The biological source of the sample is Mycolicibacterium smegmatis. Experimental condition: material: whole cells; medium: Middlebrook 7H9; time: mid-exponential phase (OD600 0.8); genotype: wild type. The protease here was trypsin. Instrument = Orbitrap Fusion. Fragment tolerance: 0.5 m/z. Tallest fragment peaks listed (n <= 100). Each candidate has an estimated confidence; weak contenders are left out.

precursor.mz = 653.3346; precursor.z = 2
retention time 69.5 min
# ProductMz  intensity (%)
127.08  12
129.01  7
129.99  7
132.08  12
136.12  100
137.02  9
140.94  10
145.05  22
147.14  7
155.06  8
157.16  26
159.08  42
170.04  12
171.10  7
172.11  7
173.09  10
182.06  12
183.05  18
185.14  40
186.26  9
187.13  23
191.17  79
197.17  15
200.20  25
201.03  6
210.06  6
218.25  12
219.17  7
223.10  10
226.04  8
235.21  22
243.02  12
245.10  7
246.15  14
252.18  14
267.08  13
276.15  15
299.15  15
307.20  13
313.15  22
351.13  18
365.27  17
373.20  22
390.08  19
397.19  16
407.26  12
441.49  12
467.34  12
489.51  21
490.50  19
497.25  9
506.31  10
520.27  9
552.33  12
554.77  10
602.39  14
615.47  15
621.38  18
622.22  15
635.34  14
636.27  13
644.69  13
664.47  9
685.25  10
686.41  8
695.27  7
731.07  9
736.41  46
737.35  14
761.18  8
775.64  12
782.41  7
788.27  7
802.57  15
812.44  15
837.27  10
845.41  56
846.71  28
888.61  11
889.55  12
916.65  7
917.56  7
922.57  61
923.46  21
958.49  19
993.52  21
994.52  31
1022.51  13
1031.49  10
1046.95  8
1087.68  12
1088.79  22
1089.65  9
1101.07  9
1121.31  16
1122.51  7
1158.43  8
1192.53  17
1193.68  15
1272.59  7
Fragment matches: y7 (922.57); y6 (736.41); immonium W (159.08); b2 (185.14); a2 or y1-H2O (157.16); b3 (313.15); y7 isotope (923.46); y8 (993.52); y5 (621.38); y10 (1192.53); y2 (276.15); y10 isotope (1193.68); y6 isotope (737.35); y3 (407.26); b5-H2O (552.33); y4 (520.27); y8 2+ (497.25)
Sequence: IAQAWDTLMTR
How sure: 0.99
Not ruled out: n/a
Elemental formula: C57H92N16O17S; Mass error: -0.0 ppm; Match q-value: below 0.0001; Protein: Epoxide hydrolase (MSMEI_5509, I7GFL3); Residues whose order the peaks leave open: T10-R11